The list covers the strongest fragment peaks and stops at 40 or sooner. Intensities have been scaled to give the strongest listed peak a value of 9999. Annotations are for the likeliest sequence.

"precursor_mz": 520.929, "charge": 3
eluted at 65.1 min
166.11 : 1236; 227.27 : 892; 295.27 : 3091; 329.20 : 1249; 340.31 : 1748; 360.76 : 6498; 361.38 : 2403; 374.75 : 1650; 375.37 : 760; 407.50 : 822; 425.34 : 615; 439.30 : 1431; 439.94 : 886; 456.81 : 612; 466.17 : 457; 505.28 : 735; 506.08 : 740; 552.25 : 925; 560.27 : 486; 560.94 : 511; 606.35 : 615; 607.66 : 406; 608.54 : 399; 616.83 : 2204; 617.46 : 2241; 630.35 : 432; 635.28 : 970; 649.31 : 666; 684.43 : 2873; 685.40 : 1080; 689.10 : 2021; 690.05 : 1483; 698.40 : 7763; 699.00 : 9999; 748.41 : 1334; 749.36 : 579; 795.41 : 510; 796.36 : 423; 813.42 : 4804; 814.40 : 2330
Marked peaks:
m/z 166.11: y1 +F
m/z 329.20: y2 +Y
m/z 684.43: y5 +NKI
m/z 813.42: y6 +E
m/z 407.50: y6(2+)
m/z 456.81: y7(2+) +V
m/z 505.28: y8(2+) +P
m/z 689.10: y11(2+) +DHD
m/z 552.25: b5
m/z 649.31: b6 +P
m/z 748.41: b7 +V
m/z 374.75: b7(2+)
m/z 439.30: b8(2+) +E
m/z 560.27: b10(2+) +NK
m/z 616.83: b11(2+) +I
m/z 698.40: b12(2+) +Y
m/z 795.41: y6-H2O
m/z 685.40: y5+i
m/z 749.36: b7+i
m/z 814.40: y6+i
Matches:
1. ALDHDPVENKIYF | almost certain, 99%
Modifications: none; Calculated mass: 1559.7620 Da; Matched intensity: 50%; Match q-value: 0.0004

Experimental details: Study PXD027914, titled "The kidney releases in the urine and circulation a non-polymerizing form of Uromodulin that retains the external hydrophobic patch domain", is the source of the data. Source organism: Homo sapiens. Sample conditions: method: Orbitrap Fusion Lumos, chymotrypsin digest, CID. Cleavage enzyme: chymotrypsin. Note that fragmentation was by CID. Low-resolution MS/MS; allow 0.5 m/z on fragment masses.